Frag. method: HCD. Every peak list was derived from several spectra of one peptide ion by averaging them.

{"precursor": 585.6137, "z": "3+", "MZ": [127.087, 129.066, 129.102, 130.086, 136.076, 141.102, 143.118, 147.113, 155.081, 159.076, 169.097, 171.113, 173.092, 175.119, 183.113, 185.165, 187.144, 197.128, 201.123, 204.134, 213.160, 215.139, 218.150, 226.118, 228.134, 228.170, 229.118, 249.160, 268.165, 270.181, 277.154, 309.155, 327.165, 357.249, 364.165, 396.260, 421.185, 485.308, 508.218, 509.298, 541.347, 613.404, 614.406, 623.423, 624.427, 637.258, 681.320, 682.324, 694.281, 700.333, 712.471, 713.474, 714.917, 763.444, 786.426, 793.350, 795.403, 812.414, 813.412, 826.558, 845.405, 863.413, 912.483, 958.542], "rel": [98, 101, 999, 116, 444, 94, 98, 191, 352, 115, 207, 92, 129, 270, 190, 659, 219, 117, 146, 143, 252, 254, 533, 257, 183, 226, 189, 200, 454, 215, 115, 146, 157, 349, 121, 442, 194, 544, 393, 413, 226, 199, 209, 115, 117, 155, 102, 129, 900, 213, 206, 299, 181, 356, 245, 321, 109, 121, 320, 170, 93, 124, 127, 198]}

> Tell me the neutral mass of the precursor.
The neutral mass is 1753.819 Da, from (m/z − 1.00728) × 3.

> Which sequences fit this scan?
LYEGETLGVVGESGC[+57.0215]GK
Match probability: 99%
Not ruled out: none close

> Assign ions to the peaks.
mz,ion
129.102,y1-H2O
130.086,y1-NH3
136.076,Y immonium
147.113,y1
204.134,y2
249.160,a2
270.181,internal-LGV
277.154,b2
364.165,y3
421.185,y4
508.218,y5
637.258,y6
694.281,y7
793.350,y8
845.405,b8-H2O
863.413,b8

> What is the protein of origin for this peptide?
Oligopeptide transport ATP-binding protein OppF (oppF, P77737), residues 47 to 63.

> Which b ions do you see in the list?
b2 and b8.